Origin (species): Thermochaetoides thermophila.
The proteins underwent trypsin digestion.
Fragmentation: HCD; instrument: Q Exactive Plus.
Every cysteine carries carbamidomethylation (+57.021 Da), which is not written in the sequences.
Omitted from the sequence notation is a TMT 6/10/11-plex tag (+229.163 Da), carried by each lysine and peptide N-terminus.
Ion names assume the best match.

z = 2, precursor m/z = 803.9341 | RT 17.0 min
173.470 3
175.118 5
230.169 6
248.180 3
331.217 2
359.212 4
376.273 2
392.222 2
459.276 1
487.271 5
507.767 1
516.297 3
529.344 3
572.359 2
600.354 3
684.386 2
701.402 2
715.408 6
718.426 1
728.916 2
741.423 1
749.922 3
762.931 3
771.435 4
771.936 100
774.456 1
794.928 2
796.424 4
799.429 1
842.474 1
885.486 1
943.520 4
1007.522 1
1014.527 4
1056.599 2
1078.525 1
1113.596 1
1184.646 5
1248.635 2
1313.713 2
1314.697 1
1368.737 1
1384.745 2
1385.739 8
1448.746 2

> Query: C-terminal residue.
Arginine, symbol R.

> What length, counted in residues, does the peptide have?
Residues: 12.

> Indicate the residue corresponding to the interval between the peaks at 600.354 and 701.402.
The spacing comes out at 101.048. That corresponds to threonine (T), residue mass 101.048.

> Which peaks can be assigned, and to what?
[(175.118, "y1"), (230.169, "intact tag"), (331.217, "a1"), (359.212, "b1"), (459.276, "a2"), (487.271, "b2"), (529.344, "y5"), (572.359, "a3"), (600.354, "b3"), (701.402, "b4"), (741.423, "y7-CH4SO"), (771.936, "parent-CH4SO++"), (794.928, "parent-H2O++"), (842.474, "y8-CH4SO"), (885.486, "b6-CH4SO"), (943.520, "y9-CH4SO"), (1007.522, "y9"), (1014.527, "b7-CH4SO"), (1056.599, "y10-CH4SO"), (1078.525, "b7"), (1113.596, "b8-CH4SO"), (1248.635, "b9")]

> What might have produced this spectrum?
EQITTM[Oxidation]EVAIAR
Confidence in the match: very strong, 99%

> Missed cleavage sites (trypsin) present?
None.

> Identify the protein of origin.
Prefoldin subunit 3 (CTHT_0016360, G0S287, Chaetomium thermophilum), residues 161 to 172.

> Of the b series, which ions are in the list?
b1, b2, b3, b4, b7 and b9.